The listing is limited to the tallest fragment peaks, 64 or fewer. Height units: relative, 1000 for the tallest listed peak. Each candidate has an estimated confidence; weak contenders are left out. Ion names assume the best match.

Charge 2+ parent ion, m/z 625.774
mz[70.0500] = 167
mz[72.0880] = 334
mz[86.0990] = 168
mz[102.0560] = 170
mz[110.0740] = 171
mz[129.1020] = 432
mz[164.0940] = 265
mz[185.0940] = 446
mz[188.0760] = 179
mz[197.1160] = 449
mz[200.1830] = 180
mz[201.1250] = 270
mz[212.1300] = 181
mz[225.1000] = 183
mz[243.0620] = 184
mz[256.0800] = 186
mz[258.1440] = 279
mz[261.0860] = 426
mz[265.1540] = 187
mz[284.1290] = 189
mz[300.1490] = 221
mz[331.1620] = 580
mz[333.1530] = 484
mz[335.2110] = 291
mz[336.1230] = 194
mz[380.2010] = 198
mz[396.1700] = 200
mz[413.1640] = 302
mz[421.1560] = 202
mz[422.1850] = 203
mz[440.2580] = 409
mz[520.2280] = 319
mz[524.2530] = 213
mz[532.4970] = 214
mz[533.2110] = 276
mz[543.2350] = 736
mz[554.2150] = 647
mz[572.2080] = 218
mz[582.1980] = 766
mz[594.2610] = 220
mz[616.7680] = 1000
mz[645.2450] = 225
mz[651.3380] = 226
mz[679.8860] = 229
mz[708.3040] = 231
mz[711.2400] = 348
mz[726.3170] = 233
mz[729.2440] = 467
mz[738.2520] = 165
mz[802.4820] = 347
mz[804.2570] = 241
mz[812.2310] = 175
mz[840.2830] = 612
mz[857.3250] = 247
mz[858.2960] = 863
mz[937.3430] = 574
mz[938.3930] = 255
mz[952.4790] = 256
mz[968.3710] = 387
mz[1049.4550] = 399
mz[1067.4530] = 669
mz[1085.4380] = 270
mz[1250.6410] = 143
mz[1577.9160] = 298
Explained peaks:
- 265.1540: y2 +VF
- 651.3380: y5 +EEK
- 261.0860: b2 +EM
- 729.2440: b6
- 858.2960: b7 +E
- 1085.4380: b9 +KV
- 543.2350: b9++
- 582.1980: b5-H2O
- 711.2400: b6-H2O
- 840.2830: b7-H2O
- 968.3710: b8-H2O
- 1067.4530: b9-H2O
- 102.0560: a1
- 616.7680: precursor-H2O++
- 110.0740: imm H
Interpretation: EMDSHEEKVF 99%
Mods: none | Formula: C53H79N13O20S | Theoretical neutral mass: 1249.5285 Da | Measured neutral mass: 1249.533 Da | Order not fixed by the main ion series: E1-M2, D3-H5

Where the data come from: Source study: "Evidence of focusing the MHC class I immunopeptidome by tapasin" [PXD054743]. Organism of origin: Homo sapiens. Proteolytic digestion was not part of the sample preparation. Instrument: TripleTOF 5600.